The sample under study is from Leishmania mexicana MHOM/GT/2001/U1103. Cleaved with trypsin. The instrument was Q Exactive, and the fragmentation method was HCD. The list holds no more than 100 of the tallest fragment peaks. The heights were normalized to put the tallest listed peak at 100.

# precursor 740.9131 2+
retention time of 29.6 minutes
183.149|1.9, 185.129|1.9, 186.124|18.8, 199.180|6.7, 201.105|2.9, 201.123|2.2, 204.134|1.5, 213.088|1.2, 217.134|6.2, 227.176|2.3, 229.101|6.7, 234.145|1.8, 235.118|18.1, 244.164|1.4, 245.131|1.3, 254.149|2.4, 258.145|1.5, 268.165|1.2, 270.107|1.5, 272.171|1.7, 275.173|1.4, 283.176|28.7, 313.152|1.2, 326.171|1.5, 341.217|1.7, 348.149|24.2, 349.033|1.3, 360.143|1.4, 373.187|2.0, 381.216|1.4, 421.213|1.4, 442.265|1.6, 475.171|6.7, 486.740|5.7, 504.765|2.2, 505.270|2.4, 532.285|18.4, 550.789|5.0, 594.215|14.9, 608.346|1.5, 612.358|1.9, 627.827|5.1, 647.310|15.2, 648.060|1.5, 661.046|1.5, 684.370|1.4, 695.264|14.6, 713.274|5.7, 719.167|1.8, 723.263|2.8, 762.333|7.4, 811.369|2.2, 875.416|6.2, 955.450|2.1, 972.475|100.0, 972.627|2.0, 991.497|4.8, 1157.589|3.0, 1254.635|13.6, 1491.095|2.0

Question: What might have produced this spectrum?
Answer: ILPGKPLDDANTAR
Estimated confidence: very high, 99%

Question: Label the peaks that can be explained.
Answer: y(5) at 532.285; y(6) at 647.310; y(7) at 762.333; y(8) at 875.416; y(9) at 972.475; y(9) 2+ at 486.740; y(10) 2+ at 550.789; y(11) at 1157.589; y(12) at 1254.635; y(12) 2+ at 627.827; y(13) 2+ at 684.370; b(2) at 227.176; y(9)-NH3 at 955.450; a(2) at 199.180; int. GK at 186.124; int. LPG at 268.165; int. PGK at 283.176; int. PLD at 326.171

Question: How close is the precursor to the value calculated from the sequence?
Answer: A theoretical m/z of 740.9095 puts the error at +4.8 ppm.

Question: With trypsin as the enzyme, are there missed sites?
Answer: Count: 0.

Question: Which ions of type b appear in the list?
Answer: b2.